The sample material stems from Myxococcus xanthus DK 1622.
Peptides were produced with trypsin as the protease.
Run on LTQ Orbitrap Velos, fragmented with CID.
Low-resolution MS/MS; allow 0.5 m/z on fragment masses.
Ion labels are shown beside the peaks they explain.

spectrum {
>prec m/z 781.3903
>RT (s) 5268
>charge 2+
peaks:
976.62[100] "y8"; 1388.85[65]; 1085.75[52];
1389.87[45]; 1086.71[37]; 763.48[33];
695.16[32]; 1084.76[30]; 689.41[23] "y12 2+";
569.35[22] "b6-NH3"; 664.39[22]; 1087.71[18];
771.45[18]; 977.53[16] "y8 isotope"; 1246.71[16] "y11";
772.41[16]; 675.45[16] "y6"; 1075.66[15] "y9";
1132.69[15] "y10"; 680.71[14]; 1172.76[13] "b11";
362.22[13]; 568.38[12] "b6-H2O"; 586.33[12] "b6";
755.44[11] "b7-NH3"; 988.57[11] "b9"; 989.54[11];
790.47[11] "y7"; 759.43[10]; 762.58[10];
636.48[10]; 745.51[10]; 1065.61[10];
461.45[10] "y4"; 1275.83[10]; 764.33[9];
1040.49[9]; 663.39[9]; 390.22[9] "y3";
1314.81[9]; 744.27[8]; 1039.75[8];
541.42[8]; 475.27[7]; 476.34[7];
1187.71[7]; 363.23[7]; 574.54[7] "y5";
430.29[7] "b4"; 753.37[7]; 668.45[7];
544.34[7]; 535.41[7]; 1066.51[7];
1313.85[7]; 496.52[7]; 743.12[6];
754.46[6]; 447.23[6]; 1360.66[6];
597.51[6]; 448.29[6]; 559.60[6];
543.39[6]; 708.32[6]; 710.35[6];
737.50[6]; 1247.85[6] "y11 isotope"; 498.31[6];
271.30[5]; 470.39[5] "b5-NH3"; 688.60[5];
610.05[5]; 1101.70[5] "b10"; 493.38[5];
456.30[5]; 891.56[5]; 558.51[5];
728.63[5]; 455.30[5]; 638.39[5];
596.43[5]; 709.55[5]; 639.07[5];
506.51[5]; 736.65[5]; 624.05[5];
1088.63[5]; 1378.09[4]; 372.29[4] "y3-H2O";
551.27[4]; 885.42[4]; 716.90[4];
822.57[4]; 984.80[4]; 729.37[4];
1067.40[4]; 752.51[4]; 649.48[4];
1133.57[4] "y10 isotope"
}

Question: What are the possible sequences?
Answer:
1. ALMNGVWDTLANEK, 0.99

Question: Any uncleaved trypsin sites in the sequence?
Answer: Missed cleavages: none.

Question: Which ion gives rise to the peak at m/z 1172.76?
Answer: The peak at m/z 1172.76 belongs to b11, i.e. the first 11 residues (ALMNGVWDTLA), charge 1+.

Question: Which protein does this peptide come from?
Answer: Acyltransferase domain protein (MXAN_6017, Q1CZM1), residues 23 to 36.

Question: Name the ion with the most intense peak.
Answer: That peak, m/z 976.62, is y8: the last 8 residues (WDTLANEK), charge 1+.